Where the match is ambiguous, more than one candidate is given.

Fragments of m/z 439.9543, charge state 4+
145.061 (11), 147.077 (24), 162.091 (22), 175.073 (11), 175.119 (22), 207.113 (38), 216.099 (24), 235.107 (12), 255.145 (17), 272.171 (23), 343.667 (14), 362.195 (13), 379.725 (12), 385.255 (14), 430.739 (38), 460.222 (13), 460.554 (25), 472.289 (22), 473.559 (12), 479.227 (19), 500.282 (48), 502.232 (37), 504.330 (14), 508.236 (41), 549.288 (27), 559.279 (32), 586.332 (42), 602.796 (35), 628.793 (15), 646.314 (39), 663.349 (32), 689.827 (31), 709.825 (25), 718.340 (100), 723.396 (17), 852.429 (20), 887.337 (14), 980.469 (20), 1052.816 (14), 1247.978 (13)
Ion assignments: 175.12 is y1 +R; 272.17 is y2 +P; 385.26 is y3 +L; 472.29 is y4 +S; 586.33 is y5 +N; 723.40 is y6 +H; 362.20 is y6(2+); 852.43 is y7 +E; 559.28 is y9(2+) +HQ; 602.80 is y10(2+) +S; 646.31 is y11(2+) +S; 689.83 is y12(2+) +S; 460.22 is y12(3+); 718.34 is y13(2+) +G; 479.23 is y13(3+); 508.24 is y14(3+) +S; 235.11 is b2 +FS; 255.15 is y2-NH3; 709.83 is y13-NH3(2+); 207.11 is a2; 145.06 is internal SG; 147.08 is internal SS-CO; 175.07 is internal SS
Top candidate: FSSGSSSHQEHNSLPR
Est. probability: 99%
Elemental formula: C72H109N25O27 | Theoretical neutral mass: 1755.7925 Da | Mass error: -2.5 ppm | Explained intensity: 62% | Bond coverage: 13 of 15 | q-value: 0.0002 | Precursor neutral mass: 1755.788 Da | Stretches of unproven order: F1-S2, H8-Q9

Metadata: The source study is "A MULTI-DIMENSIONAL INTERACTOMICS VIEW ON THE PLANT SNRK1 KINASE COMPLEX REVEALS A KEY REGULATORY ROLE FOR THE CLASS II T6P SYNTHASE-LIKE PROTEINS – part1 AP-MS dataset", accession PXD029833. The biological material was derived from Arabidopsis thaliana. Enzymatic digestion was performed using trypsin.